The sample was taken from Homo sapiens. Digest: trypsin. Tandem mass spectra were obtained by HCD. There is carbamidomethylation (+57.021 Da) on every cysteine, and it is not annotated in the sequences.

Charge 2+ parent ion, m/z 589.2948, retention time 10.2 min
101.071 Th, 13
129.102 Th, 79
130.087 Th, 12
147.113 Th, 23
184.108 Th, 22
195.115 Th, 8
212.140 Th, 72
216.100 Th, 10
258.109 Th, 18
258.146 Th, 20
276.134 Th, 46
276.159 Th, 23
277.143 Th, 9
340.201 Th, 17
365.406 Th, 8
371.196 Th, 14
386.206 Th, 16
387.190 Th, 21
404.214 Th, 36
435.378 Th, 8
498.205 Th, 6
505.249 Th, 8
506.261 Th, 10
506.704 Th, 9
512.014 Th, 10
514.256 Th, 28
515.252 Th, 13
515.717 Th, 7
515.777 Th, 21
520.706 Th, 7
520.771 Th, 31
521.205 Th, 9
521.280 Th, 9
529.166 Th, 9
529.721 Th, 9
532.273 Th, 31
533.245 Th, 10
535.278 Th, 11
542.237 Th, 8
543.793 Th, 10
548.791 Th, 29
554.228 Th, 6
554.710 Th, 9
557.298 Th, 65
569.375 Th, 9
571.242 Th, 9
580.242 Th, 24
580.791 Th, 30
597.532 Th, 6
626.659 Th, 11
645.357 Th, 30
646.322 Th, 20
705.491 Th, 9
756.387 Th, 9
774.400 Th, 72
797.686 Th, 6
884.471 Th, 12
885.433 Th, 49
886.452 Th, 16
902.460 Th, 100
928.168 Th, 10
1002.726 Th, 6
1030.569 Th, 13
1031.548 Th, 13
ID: M[Oxidation]KQEIQQEK
Chance of being right: 99%
Modifications: oxidation on M1
Formula: C48H84N14O18S
Mass error: -4.9 ppm
Explained intensity: 69%
Bond coverage: 8 of 8
Measured neutral mass: 1176.575 Da
Peak labels:
101.071 Th, 13 "Imm-Q"
129.102 Th, 79 "y(1)-H2O"
130.087 Th, 12 "y(1)-NH3"
147.113 Th, 23 "y(1)"
184.108 Th, 22 "?"
195.115 Th, 8 "?"
212.140 Th, 72 "b(2)-CH4SO"
216.100 Th, 10 "?"
258.109 Th, 18 "int QE"
258.146 Th, 20 "y(2)-H2O"
276.134 Th, 46 "b(2)"
276.159 Th, 23 "y(2)"
277.143 Th, 9 "?"
340.201 Th, 17 "b(3)-CH4SO"
365.406 Th, 8 "?"
371.196 Th, 14 "int QEI"
386.206 Th, 16 "y(3)-H2O"
387.190 Th, 21 "y(3)-NH3"
404.214 Th, 36 "y(3)"
435.378 Th, 8 "?"
498.205 Th, 6 "?"
505.249 Th, 8 "?"
506.261 Th, 10 "?"
506.704 Th, 9 "?"
512.014 Th, 10 "?"
514.256 Th, 28 "y(4)-H2O"
515.252 Th, 13 "y(4)-NH3"
515.717 Th, 7 "?"
515.777 Th, 21 "y(8)++"
520.706 Th, 7 "?"
520.771 Th, 31 "?"
521.205 Th, 9 "?"
521.280 Th, 9 "?"
529.166 Th, 9 "?"
529.721 Th, 9 "?"
532.273 Th, 31 "y(4)"
533.245 Th, 10 "b(4)"
535.278 Th, 11 "?"
542.237 Th, 8 "?"
543.793 Th, 10 "?"
548.791 Th, 29 "?"
554.228 Th, 6 "?"
554.710 Th, 9 "?"
557.298 Th, 65 "prec-CH4SO++"
569.375 Th, 9 "?"
571.242 Th, 9 "?"
580.242 Th, 24 "?"
580.791 Th, 30 "prec-NH3++"
597.532 Th, 6 "?"
626.659 Th, 11 "?"
645.357 Th, 30 "y(5)"
646.322 Th, 20 "b(5)"
705.491 Th, 9 "?"
756.387 Th, 9 "y(6)-H2O"
774.400 Th, 72 "y(6)"
797.686 Th, 6 "?"
884.471 Th, 12 "?"
885.433 Th, 49 "y(7)-NH3"
886.452 Th, 16 "?"
902.460 Th, 100 "y(7)"
928.168 Th, 10 "?"
1002.726 Th, 6 "?"
1030.569 Th, 13 "?"
1031.548 Th, 13 "?"